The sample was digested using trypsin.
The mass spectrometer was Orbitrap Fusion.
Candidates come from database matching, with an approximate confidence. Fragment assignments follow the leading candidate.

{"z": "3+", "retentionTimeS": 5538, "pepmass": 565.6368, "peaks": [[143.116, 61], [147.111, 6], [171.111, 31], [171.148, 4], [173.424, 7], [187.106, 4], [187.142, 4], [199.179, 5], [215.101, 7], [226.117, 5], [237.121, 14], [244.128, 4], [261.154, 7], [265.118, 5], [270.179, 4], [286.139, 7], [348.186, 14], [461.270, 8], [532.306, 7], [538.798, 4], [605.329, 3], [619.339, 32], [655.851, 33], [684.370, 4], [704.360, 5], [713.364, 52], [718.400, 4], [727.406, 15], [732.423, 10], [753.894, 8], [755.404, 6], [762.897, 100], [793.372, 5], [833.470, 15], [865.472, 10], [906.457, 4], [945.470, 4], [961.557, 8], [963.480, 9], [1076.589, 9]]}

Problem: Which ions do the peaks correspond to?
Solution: y1 (147.111), y2 (261.154), y3 (348.186), y4 (461.270), y5 (532.306), y6 (619.339), y7 (732.423), y8 (833.470), y9 (961.557), y10 (1076.589), y10++ (538.798), y12++ (655.851), y13++ (713.364), y14++ (762.897), b2 (171.111), b3 (270.179), b9 (963.480), y2-NH3 (244.128), y13-H2O++ (704.360), y14-H2O++ (753.894), b9-H2O (945.470), a2 (143.116), internal VD-CO (187.106), internal VD (215.101), internal VDA (286.139)

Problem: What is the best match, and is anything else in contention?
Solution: AVVDAYDKTISALSNK, probability 99%